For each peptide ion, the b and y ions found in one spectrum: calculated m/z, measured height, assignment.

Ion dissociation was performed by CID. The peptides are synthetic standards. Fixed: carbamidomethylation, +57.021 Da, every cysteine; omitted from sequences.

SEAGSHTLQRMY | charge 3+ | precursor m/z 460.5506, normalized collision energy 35
  217.082; 40 = b2
  288.119; 4 = b3
  406.210; 1 = y6 2+
  432.173; 3 = b5
  474.740; 1 = y7 2+
  518.256; 3 = y8 2+
  546.766; 39 = y9 2+
  582.285; 100 = y10 2+
  597.281; 4 = y4
  599.785; 3 = b11 2+
  646.806; 4 = y11 2+

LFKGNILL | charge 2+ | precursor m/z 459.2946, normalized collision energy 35
  132.102; 5 = y1
  245.186; 36 = y2
  261.160; 16 = b2
  337.205; 8 = b6 2+
  358.270; 4 = y3
  389.255; 6 = b3
  393.747; 100 = b7 2+
  402.753; 18 = y7 2+
  529.334; 4 = y5
  560.319; 5 = b5
  657.429; 52 = y6
  673.403; 88 = b6
  786.487; 74 = b7
  804.498; 8 = y7

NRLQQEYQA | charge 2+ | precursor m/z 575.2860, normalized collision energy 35
  218.114; 7 = y2
  271.151; 5 = b2
  381.177; 6 = y3
  384.235; 4 = b3
  385.201; 2 = b6 2+
  466.733; 31 = b7 2+
  510.219; 4 = y4
  512.294; 16 = b4
  530.762; 100 = b8 2+
  638.278; 8 = y5
  640.353; 14 = b5
  766.337; 2 = y6
  769.395; 22 = b6
  879.421; 4 = y7
  932.458; 26 = b7

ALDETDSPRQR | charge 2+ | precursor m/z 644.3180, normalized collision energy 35
  300.155; 6 = b3
  303.178; 7 = y2
  322.185; 96 = y5 2+
  379.699; 3 = y6 2+
  429.198; 5 = b4
  430.223; 24 = y7 2+
  459.279; 3 = y3
  493.233; 2 = b9 2+
  494.744; 100 = y8 2+
  530.246; 5 = b5
  552.257; 10 = y9 2+
  556.331; 9 = y4
  557.262; 4 = b10 2+
  608.799; 4 = y10 2+
  732.305; 2 = b7
  758.390; 2 = y6
  859.438; 1 = y7
  985.458; 5 = b9
  1113.517; 9 = b10

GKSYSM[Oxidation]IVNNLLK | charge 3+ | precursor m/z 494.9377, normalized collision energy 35
  147.113; 2 = y1
  186.124; 10 = b2
  187.144; 1 = y3 2+
  260.197; 5 = y2
  301.187; 2 = y5 2+
  335.647; 13 = b6 2+
  350.721; 14 = y6 2+
  373.281; 3 = y3
  392.189; 28 = b7 2+
  407.263; 12 = y7 2+
  436.219; 6 = b4
  441.723; 33 = b8 2+
  480.781; 17 = y8 2+
  487.324; 6 = y4
  523.251; 2 = b5
  524.297; 8 = y9 2+
  555.766; 3 = b10 2+
  601.367; 100 = y5
  612.308; 6 = b11 2+
  649.345; 9 = y11 2+
  668.850; 27 = b12 2+
  670.286; 29 = b6
  700.435; 48 = y6
  783.371; 22 = b7
  813.519; 14 = y7
  882.439; 2 = b8

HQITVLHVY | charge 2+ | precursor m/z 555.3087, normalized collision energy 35
  182.081; 6 = y1
  266.125; 8 = b2
  281.150; 4 = y2
  379.209; 4 = b3
  415.238; 100 = b7 2+
  418.208; 7 = y3
  464.772; 60 = b8 2+
  480.257; 1 = b4
  486.779; 1 = y8 2+
  531.293; 5 = y4
  579.325; 3 = b5
  630.361; 1 = y5
  692.409; 19 = b6
  731.409; 6 = y6
  829.468; 9 = b7
  844.493; 16 = y7
  928.536; 15 = b8
  972.551; 6 = y8

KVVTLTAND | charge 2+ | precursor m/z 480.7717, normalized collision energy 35
  228.171; 3 = b2
  248.088; 22 = y2
  319.125; 17 = y3
  327.239; 45 = b3
  357.231; 2 = b7 2+
  414.253; 21 = b8 2+
  420.173; 73 = y4
  428.287; 15 = b4
  533.257; 13 = y5
  541.371; 100 = b5
  634.304; 45 = y6
  642.419; 34 = b6
  713.456; 36 = b7
  733.373; 6 = y7
  827.499; 20 = b8

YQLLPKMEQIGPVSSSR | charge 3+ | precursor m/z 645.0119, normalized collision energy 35
  292.129; 20 = b2
  316.672; 8 = y6 2+
  345.182; 4 = y7 2+
  349.183; 2 = y3
  401.725; 3 = y8 2+
  405.213; 13 = b3
  436.215; 8 = y4
  437.746; 1 = b7 2+
  465.754; 2 = y9 2+
  502.268; 1 = b8 2+
  518.297; 13 = b4
  530.275; 1 = y10 2+
  535.283; 4 = y5
  566.297; 13 = b9 2+
  595.795; 6 = y11 2+
  615.350; 3 = b5
  622.839; 21 = b10 2+
  632.336; 29 = y6
  659.843; 1 = y12 2+
  689.358; 27 = y7
  699.876; 3 = b12 2+
  708.369; 26 = y13 2+
  743.445; 3 = b6
  749.410; 3 = b13 2+
  764.911; 26 = y14 2+
  792.926; 4 = b14 2+
  802.442; 5 = y8
  821.453; 100 = y15 2+
  836.442; 4 = b15 2+
  885.483; 2 = y16 2+
  930.500; 1 = y9
  1131.587; 4 = b9
  1244.671; 3 = b10
  1301.692; 3 = b11

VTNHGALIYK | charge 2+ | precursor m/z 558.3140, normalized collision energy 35
  201.123; 8 = b2
  310.176; 45 = y2
  347.188; 4 = b7 2+
  401.235; 31 = y7 2+
  403.730; 4 = b8 2+
  423.260; 14 = y3
  452.225; 82 = b4
  458.256; 100 = y8 2+
  485.261; 12 = b9 2+
  509.247; 73 = b5
  536.344; 49 = y4
  580.284; 6 = b6
  607.381; 8 = y5
  664.403; 80 = y6
  693.368; 22 = b7
  801.462; 39 = y7
  806.452; 59 = b8
  915.505; 27 = y8
  969.515; 57 = b9
  1016.552; 4 = y9

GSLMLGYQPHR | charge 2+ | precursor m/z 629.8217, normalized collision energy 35
  258.145; 8 = b3
  312.178; 2 = y2
  389.185; 8 = b4
  409.231; 62 = y3
  435.733; 4 = y7 2+
  501.253; 13 = y8 2+
  502.269; 14 = b5
  537.289; 22 = y4
  542.766; 1 = b10 2+
  557.795; 11 = y9 2+
  559.291; 6 = b6
  601.311; 2 = y10 2+
  700.353; 22 = y5
  722.354; 8 = b7
  757.374; 100 = y6
  850.413; 18 = b8
  870.458; 41 = y7
  947.466; 1 = b9
  1001.499; 8 = y8
  1084.524; 12 = b10

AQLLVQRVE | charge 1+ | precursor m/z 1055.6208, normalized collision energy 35
  313.187; 5 = b3
  403.230; 3 = y3
  426.271; 5 = b4
  525.340; 8 = b5
  531.289; 2 = y4
  630.357; 3 = y5
  653.398; 5 = b6
  743.441; 6 = y6
  809.499; 100 = b7
  856.525; 7 = y7
  908.568; 59 = b8
  984.584; 3 = y8